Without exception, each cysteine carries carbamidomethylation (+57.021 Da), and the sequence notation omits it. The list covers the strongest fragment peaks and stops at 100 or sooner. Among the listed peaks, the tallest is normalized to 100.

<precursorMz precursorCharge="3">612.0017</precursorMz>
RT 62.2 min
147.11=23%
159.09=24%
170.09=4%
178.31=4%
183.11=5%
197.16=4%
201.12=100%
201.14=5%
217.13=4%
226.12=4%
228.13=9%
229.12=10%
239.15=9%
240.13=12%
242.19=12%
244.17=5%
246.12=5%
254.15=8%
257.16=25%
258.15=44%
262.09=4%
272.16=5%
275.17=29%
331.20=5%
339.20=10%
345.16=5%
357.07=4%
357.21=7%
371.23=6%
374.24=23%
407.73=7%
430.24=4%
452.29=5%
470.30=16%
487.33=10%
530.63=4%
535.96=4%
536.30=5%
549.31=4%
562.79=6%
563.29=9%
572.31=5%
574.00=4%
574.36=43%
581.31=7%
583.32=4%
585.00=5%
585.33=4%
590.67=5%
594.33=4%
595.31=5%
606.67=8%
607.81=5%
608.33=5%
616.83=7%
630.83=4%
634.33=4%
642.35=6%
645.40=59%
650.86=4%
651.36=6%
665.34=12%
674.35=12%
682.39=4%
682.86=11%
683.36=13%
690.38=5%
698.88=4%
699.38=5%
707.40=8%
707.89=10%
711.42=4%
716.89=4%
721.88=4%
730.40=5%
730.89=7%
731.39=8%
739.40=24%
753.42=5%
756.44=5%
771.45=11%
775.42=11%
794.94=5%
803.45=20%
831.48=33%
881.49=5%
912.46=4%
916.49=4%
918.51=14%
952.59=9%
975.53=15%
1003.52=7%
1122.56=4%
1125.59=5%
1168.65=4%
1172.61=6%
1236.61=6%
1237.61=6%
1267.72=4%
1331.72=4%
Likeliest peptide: DLKIKNM(+15.99)GSWASLVQK (confident, 99%)
Modified residues: oxidation on M7
Calculated mass: 1832.9819 Da
Precursor mass error: +0.8 ppm
Share of listed intensity explained: 74%
Bond coverage: 14 of 15
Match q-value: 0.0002
Source protein: Bromodomain-containing protein 4 (BRD4, O60885)
Residues: 1193-1208
Organism: Homo sapiens
Fragment ions: 147.11 is y1 | 275.17 is y2 | 374.24 is y3 | 487.33 is y4 | 244.17 is y4^2 | 574.36 is y5 | 645.40 is y6 | 831.48 is y7 | 918.51 is y8 | 975.53 is y9 | 1122.56 is y10 | 1236.61 is y11 | 682.86 is y12^2 | 739.40 is y13^2 | 803.45 is y14^2 | 229.12 is b2 | 357.21 is b3 | 470.30 is b4 | 430.24 is b7^2 | 916.49 is b8 | 1003.52 is b9 | 595.31 is b10^2 | 630.83 is b11^2 | 674.35 is b12^2 | 730.89 is b13^2 | 257.16 is y2-H2O | 258.15 is y2-NH3 | 407.73 is y7-NH3^2 | 1172.61 is y11-CH4SO | 650.86 is y12-CH4SO^2 | 707.40 is y13-CH4SO^2 | 730.40 is y13-H2O^2 | 771.45 is y14-CH4SO^2 | 794.94 is y14-NH3^2 | 339.20 is b3-H2O | 452.29 is b4-H2O | 665.34 is b12-H2O^2 | 721.88 is b13-H2O^2 | 201.12 is a2 | 590.67 is p-CH4SO^3 | 228.13 is internal-VQ | 242.19 is internal-LK | 254.15 is internal-ASL-H2O | 262.09 is internal-NM(+15.99) | 272.16 is internal-ASL | 345.16 is internal-SWA | 371.23 is internal-ASLV | 159.09 is W immonium | 683.36 is y12^2+i | 731.39 is b13^2+i | 1237.61 is y11+i

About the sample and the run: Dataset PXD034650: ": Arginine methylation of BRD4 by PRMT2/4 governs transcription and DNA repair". The sample analysed here came from Homo sapiens. Myc-BRD4 immunoprecipitated from transfected HEK293T, SDS-PAGE band excised, in-gel trypsin digestion; nanoLC C18 (50 cm) 180 min gradient on Orbitrap Fusion Lumos, DDA with alternating HCD/ETD. Recorded for this sample: strain: HEK293T; material: Myc-BRD4 immunoprecipitate gel band; genotype: overexpression of Myc-BRD4. Peptides were produced with trypsin as the protease. These are HCD spectra acquired on Orbitrap Fusion Lumos.